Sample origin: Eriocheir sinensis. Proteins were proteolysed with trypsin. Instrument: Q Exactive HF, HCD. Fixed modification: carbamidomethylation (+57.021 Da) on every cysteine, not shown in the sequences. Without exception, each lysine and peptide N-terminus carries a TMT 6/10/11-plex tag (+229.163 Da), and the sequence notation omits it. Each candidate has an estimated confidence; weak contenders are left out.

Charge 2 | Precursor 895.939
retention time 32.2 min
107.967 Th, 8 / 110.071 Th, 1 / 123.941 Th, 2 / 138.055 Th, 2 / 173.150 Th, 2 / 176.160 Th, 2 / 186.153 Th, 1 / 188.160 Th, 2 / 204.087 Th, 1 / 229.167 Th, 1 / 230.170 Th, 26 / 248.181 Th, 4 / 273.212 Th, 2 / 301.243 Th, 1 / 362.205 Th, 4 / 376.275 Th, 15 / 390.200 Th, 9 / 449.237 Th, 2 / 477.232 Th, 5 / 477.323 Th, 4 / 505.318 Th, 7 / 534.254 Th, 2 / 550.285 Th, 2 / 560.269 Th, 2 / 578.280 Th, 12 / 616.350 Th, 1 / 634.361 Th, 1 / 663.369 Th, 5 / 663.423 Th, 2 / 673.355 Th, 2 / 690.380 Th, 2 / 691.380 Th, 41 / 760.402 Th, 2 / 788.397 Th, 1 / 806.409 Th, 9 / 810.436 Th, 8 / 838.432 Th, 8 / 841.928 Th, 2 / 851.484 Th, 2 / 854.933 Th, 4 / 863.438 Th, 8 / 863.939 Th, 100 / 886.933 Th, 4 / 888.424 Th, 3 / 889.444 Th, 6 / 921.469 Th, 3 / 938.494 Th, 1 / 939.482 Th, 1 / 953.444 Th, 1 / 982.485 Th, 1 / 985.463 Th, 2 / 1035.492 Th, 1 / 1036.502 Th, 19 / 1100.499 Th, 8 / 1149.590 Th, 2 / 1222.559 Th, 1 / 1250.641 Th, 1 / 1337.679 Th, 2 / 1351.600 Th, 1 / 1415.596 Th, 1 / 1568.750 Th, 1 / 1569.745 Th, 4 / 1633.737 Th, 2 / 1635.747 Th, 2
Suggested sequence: CSTIFM(ox)N(deam)GEEK
Chance of being right: 99%
Mods: oxidation on M6 and deamidation on N7 | Chemical formula: C70[13C]8H125N15[15N]2O26S2 | Calculated monoisotopic mass: 1789.8632 Da | Matched intensity: 79% | Backbone bonds with an ion: 9 of 10 | Precursor neutral mass: 1789.863 Da
Annotation:
230.170 tag ion
362.205 a1
376.275 y1
390.200 b1
449.237 a2
477.232 b2
505.318 y2
550.285 a3
560.269 b3-18
578.280 b3
616.350 y3-18
634.361 y3
673.355 b4-18
691.380 y4
788.397 y5-18
806.409 y5
810.436 a5
838.432 b5
863.939 precursor-64^2
886.933 precursor-18^2
889.444 y6-64
921.469 b6-64
953.444 y6
985.463 b6
1036.502 b7-64
1100.499 b7
1149.590 y8-64
1222.559 b9-64
1250.641 y9-64
1337.679 y10-64
1351.600 b10-64
1415.596 b10